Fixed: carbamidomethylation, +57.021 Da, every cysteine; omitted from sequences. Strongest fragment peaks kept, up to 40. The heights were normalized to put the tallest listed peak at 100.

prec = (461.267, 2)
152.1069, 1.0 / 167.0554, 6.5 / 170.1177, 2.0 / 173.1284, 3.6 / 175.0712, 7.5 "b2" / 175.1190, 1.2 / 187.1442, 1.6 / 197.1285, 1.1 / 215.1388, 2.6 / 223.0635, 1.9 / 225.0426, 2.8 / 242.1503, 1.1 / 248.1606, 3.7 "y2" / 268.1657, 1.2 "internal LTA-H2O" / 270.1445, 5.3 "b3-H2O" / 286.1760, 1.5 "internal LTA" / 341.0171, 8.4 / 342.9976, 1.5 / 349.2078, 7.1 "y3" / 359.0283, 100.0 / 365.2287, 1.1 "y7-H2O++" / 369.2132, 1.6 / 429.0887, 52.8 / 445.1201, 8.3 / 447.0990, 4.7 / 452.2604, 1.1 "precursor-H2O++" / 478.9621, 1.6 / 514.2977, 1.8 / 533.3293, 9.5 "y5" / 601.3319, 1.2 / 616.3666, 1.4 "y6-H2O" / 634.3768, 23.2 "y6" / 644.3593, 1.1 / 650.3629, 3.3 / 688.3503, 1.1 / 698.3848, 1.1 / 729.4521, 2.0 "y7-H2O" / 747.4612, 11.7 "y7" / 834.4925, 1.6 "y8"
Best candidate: SSLTAITTK
Confidence in the match: 0.99
Modifications: none
Elemental formula: C39H72N10O15
Matched intensity: 27%
Bonds covered: 6 of 8
Precursor neutral mass: 920.519 Da
Peptide ends: one end was not made by the enzyme

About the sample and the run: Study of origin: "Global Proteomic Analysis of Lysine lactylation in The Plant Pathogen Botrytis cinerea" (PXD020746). Sample details: organism: Botrytis cinerea; strain: B05.10; material: mycelium; genotype: wild type; medium: YEPD; extract: anti-lactyllysine enriched tryptic peptides. Digestion of the proteins employed trypsin. Precursors were fragmented using HCD; instrument: Q Exactive HF.